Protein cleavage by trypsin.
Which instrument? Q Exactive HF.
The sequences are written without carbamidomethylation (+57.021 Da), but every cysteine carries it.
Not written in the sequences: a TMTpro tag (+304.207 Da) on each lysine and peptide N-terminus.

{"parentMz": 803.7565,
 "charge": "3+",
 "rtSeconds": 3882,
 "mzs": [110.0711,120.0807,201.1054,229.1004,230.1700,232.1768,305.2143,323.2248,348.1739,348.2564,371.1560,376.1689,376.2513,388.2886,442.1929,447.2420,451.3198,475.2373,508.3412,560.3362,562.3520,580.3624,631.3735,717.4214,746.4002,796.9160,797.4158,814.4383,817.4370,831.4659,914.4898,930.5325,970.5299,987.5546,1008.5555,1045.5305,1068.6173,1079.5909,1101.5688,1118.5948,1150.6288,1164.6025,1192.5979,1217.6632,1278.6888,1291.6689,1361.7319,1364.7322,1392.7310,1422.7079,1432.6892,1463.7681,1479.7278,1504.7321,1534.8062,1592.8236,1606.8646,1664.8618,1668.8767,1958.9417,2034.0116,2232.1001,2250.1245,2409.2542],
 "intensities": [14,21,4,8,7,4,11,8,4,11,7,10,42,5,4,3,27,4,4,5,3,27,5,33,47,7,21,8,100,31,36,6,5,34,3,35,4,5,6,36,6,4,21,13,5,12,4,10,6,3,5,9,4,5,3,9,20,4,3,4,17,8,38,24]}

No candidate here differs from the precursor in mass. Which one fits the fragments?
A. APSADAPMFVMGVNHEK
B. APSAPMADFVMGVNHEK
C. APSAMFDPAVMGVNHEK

APSADAPMFVMGVNHEK, option A.

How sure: 99%
Assignments:
110.0711,imm H
120.0807,imm F
201.1054,internal PM-CO
229.1004,internal PM
305.2143,cleaved tag
348.2564,a(1)
371.1560,internal PSAD
376.1689,internal PMF
376.2513,b(1)
442.1929,internal PSADA
451.3198,y(1)
475.2373,internal PMFV
560.3362,b(3)
562.3520,y(2)-H2O
580.3624,y(2)
631.3735,b(4)
717.4214,y(3)
746.4002,b(5)
796.9160,y(11)^2
814.4383,y(4)-NH3
817.4370,b(6)
831.4659,y(4)
914.4898,b(7)
930.5325,y(5)
970.5299,y(6)-NH3
987.5546,y(6)
1045.5305,b(8)
1101.5688,y(7)-NH3
1118.5948,y(7)
1164.6025,a(9)
1192.5979,b(9)
1217.6632,y(8)
1291.6689,b(10)
1364.7322,y(9)
1422.7079,b(11)
1479.7278,b(12)
1592.8236,y(11)
1958.9417,b(16)
2034.0116,y(16)
2409.2542,p